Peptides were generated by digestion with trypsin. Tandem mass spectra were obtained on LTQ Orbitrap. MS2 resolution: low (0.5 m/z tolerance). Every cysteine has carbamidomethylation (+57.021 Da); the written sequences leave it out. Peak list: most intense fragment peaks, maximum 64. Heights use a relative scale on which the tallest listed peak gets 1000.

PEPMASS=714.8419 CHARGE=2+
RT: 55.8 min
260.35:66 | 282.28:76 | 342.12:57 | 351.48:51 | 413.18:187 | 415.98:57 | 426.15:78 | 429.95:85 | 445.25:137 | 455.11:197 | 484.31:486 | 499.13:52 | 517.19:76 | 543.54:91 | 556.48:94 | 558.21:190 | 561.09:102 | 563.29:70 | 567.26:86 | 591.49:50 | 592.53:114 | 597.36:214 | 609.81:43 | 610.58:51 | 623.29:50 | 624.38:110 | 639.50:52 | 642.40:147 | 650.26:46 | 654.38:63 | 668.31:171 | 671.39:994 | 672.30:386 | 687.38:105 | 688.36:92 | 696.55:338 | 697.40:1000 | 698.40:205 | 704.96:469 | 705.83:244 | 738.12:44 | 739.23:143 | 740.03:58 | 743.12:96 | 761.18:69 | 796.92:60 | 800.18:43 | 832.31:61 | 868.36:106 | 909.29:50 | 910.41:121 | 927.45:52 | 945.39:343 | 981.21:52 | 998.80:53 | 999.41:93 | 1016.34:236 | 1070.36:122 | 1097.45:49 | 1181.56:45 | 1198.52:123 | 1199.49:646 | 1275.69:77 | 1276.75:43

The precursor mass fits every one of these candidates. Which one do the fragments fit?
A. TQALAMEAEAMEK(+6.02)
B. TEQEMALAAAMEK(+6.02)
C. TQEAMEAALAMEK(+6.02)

The peptide is TQEAMEAALAMEK(+6.02) (C). For the b and y ions, the match counts are 7 for A, 9 for B and 17 for C.

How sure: 99%
Fragment annotation: y2 = 282.28 | b3-NH3 = 342.12 | y3 = 413.18 | y4 = 484.31 | b5 = 561.09 | y5 = 597.36 | y6-H2O = 650.26 | y6 = 668.31 | y7 = 739.23 | b7 = 761.18 | b8 = 832.31 | y8 = 868.36 | b9-H2O = 927.45 | b9 = 945.39 | y9 = 999.41 | b10 = 1016.34 | y10 = 1070.36 | y11-H2O = 1181.56 | y11 = 1199.49